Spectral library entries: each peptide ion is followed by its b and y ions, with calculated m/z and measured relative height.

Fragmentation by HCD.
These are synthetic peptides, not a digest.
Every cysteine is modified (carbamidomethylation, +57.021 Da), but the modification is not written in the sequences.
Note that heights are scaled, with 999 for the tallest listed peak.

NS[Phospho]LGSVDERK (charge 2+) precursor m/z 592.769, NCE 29
{147.113, 110} (y1); {282.049, 60} (b2); {303.214, 80} (y2); {395.706, 60} (y7^2); {432.257, 240} (y3); {452.248, 130} (y8^2); {547.283, 160} (y4); {646.352, 110} (y5)
{733.384, 210} (y6); {790.405, 999} (y7); {903.489, 130} (y8)

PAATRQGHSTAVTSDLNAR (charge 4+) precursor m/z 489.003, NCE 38
{169.097, 300} (b2); {175.119, 639} (y1); {240.134, 140} (b3); {246.156, 190} (y2); {273.812, 70} (b8^3); {302.823, 70} (b9^3); {336.505, 40} (b10^3); {341.182, 30} (b4)
{360.199, 659} (y3); {410.215, 629} (b8^2); {453.731, 420} (b9^2); {473.283, 999} (y4); {486.243, 549} (y14^3); {497.283, 60} (b5); {504.254, 360} (b10^2); {539.773, 500} (b11^2)
{588.310, 669} (y5); {589.307, 240} (b12^2); {675.342, 889} (y6); {682.363, 150} (b7); {776.390, 639} (y7); {819.422, 190} (b8); {857.435, 30} (y16^2); {875.458, 60} (y8)

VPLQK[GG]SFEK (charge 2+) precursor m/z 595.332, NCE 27
{147.113, 50} (y1); {197.128, 70} (b2); {276.155, 30} (y2); {310.213, 20} (b3); {423.224, 10} (y3); {438.271, 20} (b4); {497.272, 60} (y7^2); {510.256, 50} (y4)
{545.798, 999} (y8^2); {680.409, 20} (b5); {752.394, 70} (y5); {880.452, 120} (y6); {993.536, 210} (y7); {1043.552, 50} (b8); {1090.589, 120} (y8)

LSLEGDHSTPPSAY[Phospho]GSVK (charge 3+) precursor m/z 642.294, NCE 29
{147.113, 90} (y1); {201.123, 260} (b2); {246.181, 30} (y2); {352.654, 20} (y6^2); {390.235, 50} (y4); {396.170, 30} (y7^2); {443.250, 20} (b4); {444.697, 180} (y8^2)
{470.722, 20} (b9^2); {493.223, 999} (y9^2); {567.775, 10} (b11^2); {655.792, 60} (y12^2); {704.302, 130} (y6); {741.817, 110} (y14^2); {752.357, 50} (b7); {791.333, 260} (y7)
{806.338, 100} (y15^2); {862.880, 410} (y16^2); {888.386, 549} (y8); {906.396, 519} (y17^2); {940.437, 260} (b9); {985.439, 450} (y9); {1086.487, 50} (y10); {1173.519, 40} (y11)

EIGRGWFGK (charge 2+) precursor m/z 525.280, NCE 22
{147.113, 330} (y1); {204.134, 659} (y2); {243.134, 120} (b2); {351.203, 270} (y3); {404.217, 140} (y7^2); {452.227, 80} (b8^2); {456.257, 60} (b4); {460.759, 999} (y8^2)
{513.278, 20} (b5); {537.282, 30} (y4); {594.303, 100} (y5); {699.357, 230} (b6); {807.426, 340} (y7); {846.426, 450} (b7); {903.447, 360} (b8)

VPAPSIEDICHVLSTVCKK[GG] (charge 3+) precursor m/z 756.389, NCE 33
{197.128, 669} (b2); {261.156, 559} (y1); {268.166, 280} (b3); {389.251, 310} (y2); {549.281, 470} (y3); {593.324, 120} (y9^2); {610.292, 310} (b11^2); {648.350, 180} (y4)
{659.827, 110} (b12^2); {749.397, 180} (y5); {787.395, 210} (y12^2); {809.404, 140} (b8); {836.429, 519} (y6); {851.916, 180} (y13^2); {908.458, 120} (y14^2); {949.514, 729} (y7)
{951.974, 240} (y15^2); {1000.501, 999} (y16^2); {1036.019, 370} (y17^2); {1048.582, 260} (y8); {1082.519, 330} (b10); {1084.546, 140} (y18^2); {1185.641, 140} (y9)

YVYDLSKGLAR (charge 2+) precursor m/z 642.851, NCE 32
{175.119, 160} (y1); {246.156, 10} (y2); {263.139, 310} (b2); {316.198, 20} (y6^2); {372.740, 60} (y7^2); {416.262, 170} (y4); {426.202, 20} (b3); {430.253, 100} (y8^2)
{511.785, 519} (y9^2); {541.229, 80} (b4); {544.357, 130} (y5); {561.319, 170} (y10^2); {631.389, 420} (y6); {744.473, 310} (y7); {859.500, 400} (y8); {1022.563, 999} (y9)
{1121.631, 50} (y10)